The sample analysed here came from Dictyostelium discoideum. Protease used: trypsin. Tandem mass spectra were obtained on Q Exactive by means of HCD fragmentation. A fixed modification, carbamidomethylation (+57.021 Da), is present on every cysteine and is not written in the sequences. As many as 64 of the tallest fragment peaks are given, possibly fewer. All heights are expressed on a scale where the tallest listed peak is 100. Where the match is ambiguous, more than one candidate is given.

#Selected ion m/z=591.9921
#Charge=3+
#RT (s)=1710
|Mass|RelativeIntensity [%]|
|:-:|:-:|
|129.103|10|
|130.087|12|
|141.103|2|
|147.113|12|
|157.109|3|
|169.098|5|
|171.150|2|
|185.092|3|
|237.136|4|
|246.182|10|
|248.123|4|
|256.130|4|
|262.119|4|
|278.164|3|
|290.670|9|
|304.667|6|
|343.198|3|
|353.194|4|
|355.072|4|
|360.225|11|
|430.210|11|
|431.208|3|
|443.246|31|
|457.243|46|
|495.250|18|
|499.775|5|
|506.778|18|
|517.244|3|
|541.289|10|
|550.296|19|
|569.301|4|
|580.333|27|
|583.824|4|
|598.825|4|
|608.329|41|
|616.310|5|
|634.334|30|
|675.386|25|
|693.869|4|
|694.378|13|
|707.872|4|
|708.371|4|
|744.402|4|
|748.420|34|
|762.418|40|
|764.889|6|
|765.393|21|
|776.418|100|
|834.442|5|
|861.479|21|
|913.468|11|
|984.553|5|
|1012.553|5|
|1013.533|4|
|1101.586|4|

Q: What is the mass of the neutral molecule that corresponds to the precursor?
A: From (m/z − 1.00728) × 3 we get 1772.954 Da.

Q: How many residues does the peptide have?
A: The peptide has 16 residues.

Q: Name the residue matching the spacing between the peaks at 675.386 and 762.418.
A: The peaks are 87.032 apart, matching serine (S) with residue mass 87.032.

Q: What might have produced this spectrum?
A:
* RHSNIPAHVSPAFNVK | almost certain, 99%

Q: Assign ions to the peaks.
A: 147.113 is y1 | 246.182 is y2 | 360.225 is y3 | 675.386 is y6 | 762.418 is y7 | 861.479 is y8 | 499.775 is y9^2+ | 583.824 is y11^2+ | 495.250 is b4 | 248.123 is b4^2+ | 608.329 is b5 | 304.667 is b5^2+ | 353.194 is b6^2+ | 776.418 is b7 | 913.468 is b8 | 457.243 is b8^2+ | 1012.553 is b9 | 506.778 is b9^2+ | 550.296 is b10^2+ | 598.825 is b11^2+ | 634.334 is b12^2+ | 707.872 is b13^2+ | 764.889 is b14^2+ | 129.103 is y1-H2O | 130.087 is y1-NH3 | 343.198 is y3-NH3 | 744.402 is y7-H2O | 541.289 is b10-H2O^2+ | 580.333 is a5 | 748.420 is a7 | 984.553 is a9 | 141.103 is PA-CO internal | 169.098 is PA internal | 185.092 is SP internal | 237.136 is HV internal | 256.130 is SPA internal | 262.119 is FN internal | 430.210 is PAFN internal | 708.371 is b13^2+ iso1

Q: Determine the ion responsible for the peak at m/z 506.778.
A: The peak at m/z 506.778 is b9^2+: the first 9 residues (RHSNIPAHV), charge 2+.

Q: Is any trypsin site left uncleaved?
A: 1: after R1.

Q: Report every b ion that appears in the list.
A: b4, b5, b6, b7, b8, b9, b10, b11, b12, b13 and b14.

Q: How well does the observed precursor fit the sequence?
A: The theoretical value, m/z 591.9884, yields a relative error of +6.2 ppm.